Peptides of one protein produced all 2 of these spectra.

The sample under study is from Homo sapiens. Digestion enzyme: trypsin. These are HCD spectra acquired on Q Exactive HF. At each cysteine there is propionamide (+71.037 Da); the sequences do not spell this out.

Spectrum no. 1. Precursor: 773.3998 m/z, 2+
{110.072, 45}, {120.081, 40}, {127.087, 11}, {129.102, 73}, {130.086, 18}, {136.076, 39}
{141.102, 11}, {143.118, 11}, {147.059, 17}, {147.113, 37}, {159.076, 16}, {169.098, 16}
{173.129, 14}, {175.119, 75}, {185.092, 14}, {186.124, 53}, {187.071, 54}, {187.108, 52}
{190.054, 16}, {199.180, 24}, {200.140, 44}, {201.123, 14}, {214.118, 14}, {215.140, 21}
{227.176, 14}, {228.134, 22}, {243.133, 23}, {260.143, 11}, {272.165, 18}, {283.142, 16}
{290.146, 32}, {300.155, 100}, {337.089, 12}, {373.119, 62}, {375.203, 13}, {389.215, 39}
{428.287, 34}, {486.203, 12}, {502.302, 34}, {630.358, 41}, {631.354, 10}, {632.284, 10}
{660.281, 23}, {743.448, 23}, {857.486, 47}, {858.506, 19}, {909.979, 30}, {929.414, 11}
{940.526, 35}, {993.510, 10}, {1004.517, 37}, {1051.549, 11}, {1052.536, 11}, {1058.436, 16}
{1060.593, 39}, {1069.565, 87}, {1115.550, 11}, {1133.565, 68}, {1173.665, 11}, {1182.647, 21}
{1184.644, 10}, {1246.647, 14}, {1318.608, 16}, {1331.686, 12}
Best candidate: GELIEM(ox)NLQIVDR, probability 0.99
Interpreted peaks:
175.119: y1+
290.146: y2+
389.215: y3+
502.302: y4+
630.358: y5+
743.448: y6+
857.486: y7+
1004.517: y8+
1133.565: y9+
1246.647: y10+
187.071: b2+
300.155: b3+
940.526: y8-CH4SO+
1069.565: y9-CH4SO+
1115.550: y9-H2O+
1182.647: y10-CH4SO+
159.076: a2+

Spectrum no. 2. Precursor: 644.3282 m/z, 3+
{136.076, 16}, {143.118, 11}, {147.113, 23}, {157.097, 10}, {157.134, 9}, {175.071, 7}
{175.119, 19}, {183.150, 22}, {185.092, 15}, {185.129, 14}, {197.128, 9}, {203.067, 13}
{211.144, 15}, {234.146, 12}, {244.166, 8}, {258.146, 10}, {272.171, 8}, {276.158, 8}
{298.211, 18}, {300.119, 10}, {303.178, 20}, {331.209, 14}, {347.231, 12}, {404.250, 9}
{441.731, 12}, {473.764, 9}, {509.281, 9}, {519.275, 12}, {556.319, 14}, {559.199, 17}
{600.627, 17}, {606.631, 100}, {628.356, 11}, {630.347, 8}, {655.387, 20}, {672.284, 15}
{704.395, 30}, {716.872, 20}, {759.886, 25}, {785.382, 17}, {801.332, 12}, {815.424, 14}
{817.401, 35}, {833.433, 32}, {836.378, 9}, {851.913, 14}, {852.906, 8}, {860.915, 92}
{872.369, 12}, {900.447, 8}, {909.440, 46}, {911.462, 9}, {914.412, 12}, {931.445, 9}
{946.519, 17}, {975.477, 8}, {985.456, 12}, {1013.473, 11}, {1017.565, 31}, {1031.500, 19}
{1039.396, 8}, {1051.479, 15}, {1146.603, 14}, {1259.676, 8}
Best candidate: LPSDSGDLEALEGKDKEK, probability 0.99
Interpreted peaks:
147.113: y1+
276.158: y2+
404.250: y3+
519.275: y4+
704.395: y6+
833.433: y7+
946.519: y8+
473.764: y8++
1017.565: y9+
509.281: y9++
1146.603: y10+
1259.676: y11+
630.347: y11++
759.886: y14++
817.401: y15++
860.915: y16++
909.440: y17++
606.631: y17+++
211.144: b2+
672.284: b7+
914.412: b9+
985.456: b10+
258.146: y2-H2O+
815.424: y7-H2O+
851.913: y16-H2O++
900.447: y17-H2O++
183.150: a2+
157.097: internal PS-CO
157.134: internal AL-CO
175.071: internal SD-CO
185.092: internal PS
185.129: internal AL
203.067: internal SD
300.119: internal PSD
559.199: internal PSDSGD

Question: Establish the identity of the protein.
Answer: Ribosome quality control complex subunit NEMF (NEMF, O60524).

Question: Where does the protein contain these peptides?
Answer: GELIEMNLQIVDR (348-360), LPSDSGDLEALEGKDKEK (829-846).

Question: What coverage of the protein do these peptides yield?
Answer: The sequence coverage is 31 of 1076 residues, equal to 3%.